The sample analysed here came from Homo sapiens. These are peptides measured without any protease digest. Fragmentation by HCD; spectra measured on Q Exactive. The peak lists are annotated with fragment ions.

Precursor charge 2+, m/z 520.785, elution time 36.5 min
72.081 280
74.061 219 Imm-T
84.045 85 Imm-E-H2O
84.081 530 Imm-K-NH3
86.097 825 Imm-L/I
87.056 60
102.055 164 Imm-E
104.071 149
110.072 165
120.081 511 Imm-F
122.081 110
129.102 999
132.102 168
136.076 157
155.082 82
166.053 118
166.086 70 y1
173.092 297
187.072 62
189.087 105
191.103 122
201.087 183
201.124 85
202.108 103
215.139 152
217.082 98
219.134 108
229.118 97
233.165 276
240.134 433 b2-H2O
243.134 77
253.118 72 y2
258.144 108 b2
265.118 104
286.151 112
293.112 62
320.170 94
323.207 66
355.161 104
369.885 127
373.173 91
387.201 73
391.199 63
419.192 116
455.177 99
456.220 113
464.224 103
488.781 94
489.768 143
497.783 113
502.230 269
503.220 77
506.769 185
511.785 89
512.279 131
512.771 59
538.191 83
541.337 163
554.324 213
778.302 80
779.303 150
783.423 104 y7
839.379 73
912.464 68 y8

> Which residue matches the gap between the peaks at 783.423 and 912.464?
The spacing comes out at 129.041. That corresponds to glutamate (E), residue mass 129.043.

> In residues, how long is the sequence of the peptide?
It has 9 residues.

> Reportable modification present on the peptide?
None to report.

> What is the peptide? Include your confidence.
* KETSIKTSF | 0.95

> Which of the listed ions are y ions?
y1, y2, y7 and y8.

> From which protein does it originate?
Transmembrane protein 181 (TMEM181, Q9P2C4), residues 86 to 94.

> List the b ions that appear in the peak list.
b2.